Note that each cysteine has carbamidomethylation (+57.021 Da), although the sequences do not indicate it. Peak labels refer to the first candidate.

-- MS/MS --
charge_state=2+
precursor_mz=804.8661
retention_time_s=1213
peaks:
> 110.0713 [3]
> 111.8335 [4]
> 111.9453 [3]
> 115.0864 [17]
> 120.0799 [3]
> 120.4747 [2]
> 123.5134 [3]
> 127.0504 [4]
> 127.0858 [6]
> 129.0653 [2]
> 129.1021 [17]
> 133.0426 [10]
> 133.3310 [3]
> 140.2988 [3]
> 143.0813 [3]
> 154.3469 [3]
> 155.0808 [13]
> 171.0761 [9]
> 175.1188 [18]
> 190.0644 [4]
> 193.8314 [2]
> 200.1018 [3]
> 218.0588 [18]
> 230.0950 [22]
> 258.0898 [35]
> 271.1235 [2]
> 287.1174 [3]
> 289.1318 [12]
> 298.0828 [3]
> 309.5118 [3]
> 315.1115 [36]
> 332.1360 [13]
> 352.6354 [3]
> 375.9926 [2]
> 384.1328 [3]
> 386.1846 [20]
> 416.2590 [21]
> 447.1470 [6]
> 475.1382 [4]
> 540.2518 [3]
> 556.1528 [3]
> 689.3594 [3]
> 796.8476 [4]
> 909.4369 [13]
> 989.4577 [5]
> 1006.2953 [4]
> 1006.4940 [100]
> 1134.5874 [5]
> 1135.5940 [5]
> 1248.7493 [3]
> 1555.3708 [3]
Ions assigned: y1 175.1188, y3 416.2590, y6 689.3594, y8 909.4369, y9 1006.4940, y10 1134.5874, b2 218.0588, b3 315.1115, b4 475.1382, y9-NH3 989.4577, a1 133.0426, a2 190.0644, a3 287.1174, a4 447.1470, GP-CO internal 127.0858, GP internal 155.0808, PC-CO internal 230.0950, PC internal 258.0898, CK internal 289.1318, PCK internal 386.1846, y10 13C 1135.5940
Peptide: CGPCKPGYTGDQIR
Confidence: 99%
Calculated mass: 1607.7184 Da
Precursor error: -0.5 ppm
Intensity explained: 73%
Backbone bonds with an ion: 8 of 13
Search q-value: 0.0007
Protein match: Thrombospondin-4 (THBS4, P35443)
Residues: 403-416
Precursor neutral mass: 1607.718 Da

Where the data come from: Material from Homo sapiens was analysed. Cleaved with trypsin. Instrument of acquisition: Q Exactive.